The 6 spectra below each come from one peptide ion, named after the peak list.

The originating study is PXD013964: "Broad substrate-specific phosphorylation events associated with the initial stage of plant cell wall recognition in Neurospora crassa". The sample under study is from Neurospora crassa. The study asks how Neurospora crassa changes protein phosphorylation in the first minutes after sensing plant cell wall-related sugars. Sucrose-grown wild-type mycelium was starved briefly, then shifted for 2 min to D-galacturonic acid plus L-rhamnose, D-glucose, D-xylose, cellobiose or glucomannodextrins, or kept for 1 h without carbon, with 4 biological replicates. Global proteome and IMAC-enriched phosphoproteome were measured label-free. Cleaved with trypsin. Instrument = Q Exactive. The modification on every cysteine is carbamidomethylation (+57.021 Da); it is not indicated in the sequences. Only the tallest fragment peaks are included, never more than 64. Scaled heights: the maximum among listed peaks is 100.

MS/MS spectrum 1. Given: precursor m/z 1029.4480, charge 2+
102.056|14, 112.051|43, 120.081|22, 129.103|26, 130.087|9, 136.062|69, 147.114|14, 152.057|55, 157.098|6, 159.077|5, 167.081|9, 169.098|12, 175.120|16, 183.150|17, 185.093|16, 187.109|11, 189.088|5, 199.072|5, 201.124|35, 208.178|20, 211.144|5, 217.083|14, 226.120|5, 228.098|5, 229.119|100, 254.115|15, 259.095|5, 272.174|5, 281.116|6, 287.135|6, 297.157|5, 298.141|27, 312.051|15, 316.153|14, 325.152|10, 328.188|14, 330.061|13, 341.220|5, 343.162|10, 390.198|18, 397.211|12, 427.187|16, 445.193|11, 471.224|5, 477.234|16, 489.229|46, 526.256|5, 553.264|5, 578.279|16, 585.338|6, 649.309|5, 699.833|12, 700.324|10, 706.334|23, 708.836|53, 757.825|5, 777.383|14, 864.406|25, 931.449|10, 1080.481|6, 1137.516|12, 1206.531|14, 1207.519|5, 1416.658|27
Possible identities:
#1 VEVSEPLS[Phospho]GSESAGATSGGEK	99%
Error: -1.1 ppm | Observed mass: 2056.881 Da | Order taken from the database: V1-E2, S4-E5, P6-S8, S10-E11, G18-E20
What each peak is:
102.056|14 = imm. E, 112.051|43 = ?, 120.081|22 = ?, 129.103|26 = y1-H2O, 130.087|9 = y1-NH3, 136.062|69 = ?, 147.114|14 = y1, 152.057|55 = ?, 157.098|6 = ?, 159.077|5 = internal-SA, 167.081|9 = ?, 169.098|12 = internal-VS-H2O, 175.120|16 = ?, 183.150|17 = internal-PL-CO, 185.093|16 = ?, 187.109|11 = internal-VS, 189.088|5 = internal-TS, 199.072|5 = internal-SE-H2O, 201.124|35 = a2, 208.178|20 = ?, 211.144|5 = internal-PL, 217.083|14 = internal-SE, 226.120|5 = ?, 228.098|5 = ?, 229.119|100 = b2, 254.115|15 = ?, 259.095|5 = ?, 272.174|5 = ?, 281.116|6 = ?, 287.135|6 = internal-SAGA, 297.157|5 = ?, 298.141|27 = ?, 312.051|15 = ?, 316.153|14 = y3-NH3, 325.152|10 = ?, 328.188|14 = b3, 330.061|13 = ?, 341.220|5 = ?, 343.162|10 = ?, 390.198|18 = y4, 397.211|12 = b4-H2O, 427.187|16 = ?, 445.193|11 = internal-EVSE, 471.224|5 = ?, 477.234|16 = y5, 489.229|46 = ?, 526.256|5 = b5-H2O, 553.264|5 = ?, 578.279|16 = y6, 585.338|6 = ?, 649.309|5 = y7, 699.833|12 = ?, 700.324|10 = ?, 706.334|23 = y8, 708.836|53 = y16-H3PO4++, 757.825|5 = y16++, 777.383|14 = y9, 864.406|25 = y10, 931.449|10 = ?, 1080.481|6 = y12, 1137.516|12 = y13, 1206.531|14 = y14-H3PO4, 1207.519|5 = ?, 1416.658|27 = y16-H3PO4

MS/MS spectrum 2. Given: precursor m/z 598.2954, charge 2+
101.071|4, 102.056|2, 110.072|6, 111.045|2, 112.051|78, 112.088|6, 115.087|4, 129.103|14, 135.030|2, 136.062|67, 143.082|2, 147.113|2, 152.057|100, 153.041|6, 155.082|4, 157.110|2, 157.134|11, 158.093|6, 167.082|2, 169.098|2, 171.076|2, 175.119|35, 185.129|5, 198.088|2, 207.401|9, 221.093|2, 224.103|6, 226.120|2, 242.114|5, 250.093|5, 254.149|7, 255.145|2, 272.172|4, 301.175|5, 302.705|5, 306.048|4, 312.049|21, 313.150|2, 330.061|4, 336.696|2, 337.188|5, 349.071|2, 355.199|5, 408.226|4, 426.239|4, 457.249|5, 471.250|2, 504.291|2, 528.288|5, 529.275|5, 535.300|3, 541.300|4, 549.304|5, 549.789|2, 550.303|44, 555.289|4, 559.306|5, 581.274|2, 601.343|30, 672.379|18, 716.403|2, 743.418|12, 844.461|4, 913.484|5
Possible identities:
#1 ALS[Phospho]TAAPSNKR	95%
Error: +0.4 ppm | Observed mass: 1194.576 Da | Order taken from the database: A1-L2, S8-K10
What each peak is:
101.071|4 = ?, 102.056|2 = ?, 110.072|6 = ?, 111.045|2 = ?, 112.051|78 = ?, 112.088|6 = imm. R-NH3, 115.087|4 = ?, 129.103|14 = ?, 135.030|2 = ?, 136.062|67 = ?, 143.082|2 = ?, 147.113|2 = ?, 152.057|100 = ?, 153.041|6 = ?, 155.082|4 = ?, 157.110|2 = y1-H2O, 157.134|11 = a2, 158.093|6 = y1-NH3, 167.082|2 = ?, 169.098|2 = ?, 171.076|2 = ?, 175.119|35 = y1, 185.129|5 = b2, 198.088|2 = ?, 207.401|9 = ?, 221.093|2 = ?, 224.103|6 = ?, 226.120|2 = ?, 242.114|5 = ?, 250.093|5 = ?, 254.149|7 = b3-H3PO4, 255.145|2 = ?, 272.172|4 = ?, 301.175|5 = y5++, 302.705|5 = ?, 306.048|4 = ?, 312.049|21 = ?, 313.150|2 = ?, 330.061|4 = ?, 336.696|2 = y6++, 337.188|5 = ?, 349.071|2 = ?, 355.199|5 = b4-H3PO4, 408.226|4 = ?, 426.239|4 = b5-H3PO4, 457.249|5 = y9-H3PO4++, 471.250|2 = ?, 504.291|2 = y4, 528.288|5 = ?, 529.275|5 = ?, 535.300|3 = ?, 541.300|4 = ?, 549.304|5 = prec-H3PO4++, 549.789|2 = ?, 550.303|44 = ?, 555.289|4 = ?, 559.306|5 = ?, 581.274|2 = ?, 601.343|30 = y5, 672.379|18 = y6, 716.403|2 = ?, 743.418|12 = y7, 844.461|4 = y8, 913.484|5 = y9-H3PO4

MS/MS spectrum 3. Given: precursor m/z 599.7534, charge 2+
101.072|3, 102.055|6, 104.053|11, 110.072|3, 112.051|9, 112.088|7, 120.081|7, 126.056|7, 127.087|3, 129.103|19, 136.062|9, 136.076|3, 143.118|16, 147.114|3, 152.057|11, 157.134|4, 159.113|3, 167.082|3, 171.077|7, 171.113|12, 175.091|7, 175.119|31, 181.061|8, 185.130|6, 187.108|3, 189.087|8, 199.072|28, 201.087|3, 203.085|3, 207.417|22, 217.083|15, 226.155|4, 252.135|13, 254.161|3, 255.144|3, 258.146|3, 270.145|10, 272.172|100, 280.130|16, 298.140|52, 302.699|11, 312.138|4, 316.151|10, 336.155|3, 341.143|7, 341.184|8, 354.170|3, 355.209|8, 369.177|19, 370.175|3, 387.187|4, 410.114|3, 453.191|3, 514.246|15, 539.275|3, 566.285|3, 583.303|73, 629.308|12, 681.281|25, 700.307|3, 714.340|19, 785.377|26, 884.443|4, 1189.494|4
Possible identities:
#1 ESVAMPMT[Phospho]PR	99%
Error: -0.1 ppm | Observed mass: 1197.492 Da | Order taken from the database: E1-S2, P6-M7
What each peak is:
101.072|3 = ?, 102.055|6 = a1, 104.053|11 = imm. M, 110.072|3 = ?, 112.051|9 = ?, 112.088|7 = imm. R-NH3, 120.081|7 = ?, 126.056|7 = ?, 127.087|3 = ?, 129.103|19 = ?, 136.062|9 = ?, 136.076|3 = ?, 143.118|16 = internal-VA-CO, 147.114|3 = ?, 152.057|11 = ?, 157.134|4 = ?, 159.113|3 = internal-SV-CO, 167.082|3 = ?, 171.077|7 = ?, 171.113|12 = internal-VA, 175.091|7 = internal-AM-CO, 175.119|31 = y1, 181.061|8 = ?, 185.130|6 = ?, 187.108|3 = internal-SV, 189.087|8 = a2, 199.072|28 = b2-H2O, 201.087|3 = ?, 203.085|3 = internal-AM, 207.417|22 = ?, 217.083|15 = b2, 226.155|4 = ?, 252.135|13 = ?, 254.161|3 = y2-H2O, 255.144|3 = y2-NH3, 258.146|3 = internal-SVA, 270.145|10 = ?, 272.172|100 = y2, 280.130|16 = ?, 298.140|52 = b3-H2O, 302.699|11 = ?, 312.138|4 = ?, 316.151|10 = b3, 336.155|3 = ?, 341.143|7 = y5++, 341.184|8 = ?, 354.170|3 = ?, 355.209|8 = y3-H3PO4, 369.177|19 = b4-H2O, 370.175|3 = ?, 387.187|4 = b4, 410.114|3 = internal-PMT[Phospho], 453.191|3 = y3, 514.246|15 = ?, 539.275|3 = ?, 566.285|3 = ?, 583.303|73 = y5-H3PO4, 629.308|12 = ?, 681.281|25 = y5, 700.307|3 = ?, 714.340|19 = y6-H3PO4, 785.377|26 = y7-H3PO4, 884.443|4 = y8-H3PO4, 1189.494|4 = ?

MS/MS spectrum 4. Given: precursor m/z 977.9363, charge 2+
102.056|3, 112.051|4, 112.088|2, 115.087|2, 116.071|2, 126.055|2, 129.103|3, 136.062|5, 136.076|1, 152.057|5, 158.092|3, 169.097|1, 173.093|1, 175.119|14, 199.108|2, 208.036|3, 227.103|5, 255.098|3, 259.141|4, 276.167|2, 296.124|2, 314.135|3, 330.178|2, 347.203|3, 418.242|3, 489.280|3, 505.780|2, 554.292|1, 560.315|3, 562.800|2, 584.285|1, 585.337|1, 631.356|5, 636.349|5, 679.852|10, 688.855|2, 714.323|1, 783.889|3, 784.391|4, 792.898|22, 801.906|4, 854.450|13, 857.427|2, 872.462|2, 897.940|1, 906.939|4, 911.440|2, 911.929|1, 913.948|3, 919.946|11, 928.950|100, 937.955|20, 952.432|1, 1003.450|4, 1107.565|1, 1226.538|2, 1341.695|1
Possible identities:
#1 [Acetyl]-TEPESFNRPGS[Phospho]AAAAATR	99%
Error: -0.1 ppm | Observed mass: 1953.858 Da | Order taken from the database: T1-R8, P9-S11
What each peak is:
102.056|3 = imm. E, 112.051|4 = ?, 112.088|2 = imm. R-NH3, 115.087|2 = ?, 116.071|2 = a1, 126.055|2 = ?, 129.103|3 = ?, 136.062|5 = ?, 136.076|1 = ?, 152.057|5 = ?, 158.092|3 = y1-NH3, 169.097|1 = ?, 173.093|1 = internal-AT, 175.119|14 = y1, 199.108|2 = internal-EP-CO, 208.036|3 = ?, 227.103|5 = internal-EP, 255.098|3 = b2-H2O, 259.141|4 = y2-NH3, 276.167|2 = y2, 296.124|2 = internal-PES-H2O, 314.135|3 = internal-PES, 330.178|2 = y3-NH3, 347.203|3 = y3, 418.242|3 = y4, 489.280|3 = y5, 505.780|2 = y11-H3PO4++, 554.292|1 = ?, 560.315|3 = y6, 562.800|2 = y12-H3PO4++, 584.285|1 = ?, 585.337|1 = ?, 631.356|5 = y7, 636.349|5 = ?, 679.852|10 = y14-H3PO4++, 688.855|2 = ?, 714.323|1 = ?, 783.889|3 = ?, 784.391|4 = ?, 792.898|22 = y16-H3PO4++, 801.906|4 = ?, 854.450|13 = y10-H3PO4, 857.427|2 = y17-H3PO4++, 872.462|2 = ?, 897.940|1 = ?, 906.939|4 = ?, 911.440|2 = ?, 911.929|1 = ?, 913.948|3 = ?, 919.946|11 = ?, 928.950|100 = prec-H3PO4++, 937.955|20 = ?, 952.432|1 = y10, 1003.450|4 = b8, 1107.565|1 = ?, 1226.538|2 = b11-H3PO4, 1341.695|1 = ?

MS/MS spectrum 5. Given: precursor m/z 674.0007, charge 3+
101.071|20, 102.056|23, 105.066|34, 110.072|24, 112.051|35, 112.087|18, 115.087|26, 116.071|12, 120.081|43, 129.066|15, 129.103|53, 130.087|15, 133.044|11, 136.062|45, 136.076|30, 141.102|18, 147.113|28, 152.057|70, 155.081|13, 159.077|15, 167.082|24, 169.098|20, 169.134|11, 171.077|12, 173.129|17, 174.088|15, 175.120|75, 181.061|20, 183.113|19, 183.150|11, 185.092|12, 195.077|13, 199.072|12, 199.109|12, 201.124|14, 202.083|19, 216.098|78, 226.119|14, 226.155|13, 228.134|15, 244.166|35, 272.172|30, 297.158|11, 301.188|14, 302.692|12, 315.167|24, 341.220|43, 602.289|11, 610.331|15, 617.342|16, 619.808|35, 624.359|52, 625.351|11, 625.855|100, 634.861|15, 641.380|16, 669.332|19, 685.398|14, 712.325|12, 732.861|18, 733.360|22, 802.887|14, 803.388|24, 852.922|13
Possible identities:
#1 NSLVDNRNS[Phospho]LAAPTVSGPK	85%
#2 none of these	15%
Error: +0.8 ppm | Observed mass: 2018.980 Da | Order taken from the database: N1-S2, V4-S16
What each peak is:
101.071|20 = ?, 102.056|23 = ?, 105.066|34 = ?, 110.072|24 = ?, 112.051|35 = ?, 112.087|18 = imm. R-NH3, 115.087|26 = ?, 116.071|12 = ?, 120.081|43 = ?, 129.066|15 = ?, 129.103|53 = y1-H2O, 130.087|15 = y1-NH3, 133.044|11 = ?, 136.062|45 = ?, 136.076|30 = ?, 141.102|18 = ?, 147.113|28 = y1, 152.057|70 = ?, 155.081|13 = ?, 159.077|15 = ?, 167.082|24 = ?, 169.098|20 = ?, 169.134|11 = ?, 171.077|12 = ?, 173.129|17 = ?, 174.088|15 = a2, 175.120|75 = ?, 181.061|20 = ?, 183.113|19 = ?, 183.150|11 = ?, 185.092|12 = ?, 195.077|13 = ?, 199.072|12 = ?, 199.109|12 = ?, 201.124|14 = ?, 202.083|19 = b2, 216.098|78 = ?, 226.119|14 = ?, 226.155|13 = y2-H2O, 228.134|15 = ?, 244.166|35 = y2, 272.172|30 = ?, 297.158|11 = b3-H2O, 301.188|14 = y3, 302.692|12 = ?, 315.167|24 = b3, 341.220|43 = ?, 602.289|11 = y12-H2O++, 610.331|15 = ?, 617.342|16 = ?, 619.808|35 = ?, 624.359|52 = ?, 625.351|11 = ?, 625.855|100 = ?, 634.861|15 = ?, 641.380|16 = ?, 669.332|19 = ?, 685.398|14 = ?, 712.325|12 = ?, 732.861|18 = ?, 733.360|22 = ?, 802.887|14 = ?, 803.388|24 = ?, 852.922|13 = ?

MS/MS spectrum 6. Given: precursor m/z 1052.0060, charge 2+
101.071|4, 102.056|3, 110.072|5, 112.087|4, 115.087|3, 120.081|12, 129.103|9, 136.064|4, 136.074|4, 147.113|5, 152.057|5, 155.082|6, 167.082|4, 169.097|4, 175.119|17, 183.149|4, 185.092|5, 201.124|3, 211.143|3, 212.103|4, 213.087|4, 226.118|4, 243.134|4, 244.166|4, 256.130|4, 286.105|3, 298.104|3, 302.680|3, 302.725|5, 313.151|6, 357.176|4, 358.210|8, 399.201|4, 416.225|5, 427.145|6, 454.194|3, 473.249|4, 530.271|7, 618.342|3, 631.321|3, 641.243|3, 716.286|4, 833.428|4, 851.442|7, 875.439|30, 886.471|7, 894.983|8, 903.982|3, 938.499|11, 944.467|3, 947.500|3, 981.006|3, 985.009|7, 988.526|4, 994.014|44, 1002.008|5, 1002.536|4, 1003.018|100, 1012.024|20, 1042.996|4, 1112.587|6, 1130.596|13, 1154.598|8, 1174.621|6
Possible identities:
#1 ESPGPLGGRPLS[Phospho]PFTGGPGSR	99%
Error: +1.3 ppm | Observed mass: 2101.997 Da | Order taken from the database: E1-R9, P10-S12, P13-F14, P18-S20
What each peak is:
101.071|4 = ?, 102.056|3 = a1, 110.072|5 = ?, 112.087|4 = imm. R-NH3, 115.087|3 = ?, 120.081|12 = imm. F, 129.103|9 = ?, 136.064|4 = ?, 136.074|4 = ?, 147.113|5 = ?, 152.057|5 = ?, 155.082|6 = internal-PG, 167.082|4 = internal-SP-H2O, 169.097|4 = ?, 175.119|17 = y1, 183.149|4 = internal-PL-CO, 185.092|5 = internal-SP, 201.124|3 = ?, 211.143|3 = internal-PL, 212.103|4 = internal-GGP, 213.087|4 = ?, 226.118|4 = ?, 243.134|4 = ?, 244.166|4 = ?, 256.130|4 = ?, 286.105|3 = ?, 298.104|3 = ?, 302.680|3 = ?, 302.725|5 = ?, 313.151|6 = internal-TGGP, 357.176|4 = ?, 358.210|8 = ?, 399.201|4 = y4-NH3, 416.225|5 = y4, 427.145|6 = ?, 454.194|3 = ?, 473.249|4 = y5, 530.271|7 = y6, 618.342|3 = ?, 631.321|3 = y7, 641.243|3 = ?, 716.286|4 = ?, 833.428|4 = b9-H2O, 851.442|7 = b9, 875.439|30 = y9, 886.471|7 = ?, 894.983|8 = y19-H3PO4++, 903.982|3 = ?, 938.499|11 = y20-H3PO4++, 944.467|3 = y10-H3PO4, 947.500|3 = ?, 981.006|3 = ?, 985.009|7 = ?, 988.526|4 = ?, 994.014|44 = ?, 1002.008|5 = ?, 1002.536|4 = ?, 1003.018|100 = prec-H3PO4++, 1012.024|20 = ?, 1042.996|4 = prec-H2O++, 1112.587|6 = ?, 1130.596|13 = b12-H3PO4, 1154.598|8 = y12-H3PO4, 1174.621|6 = ?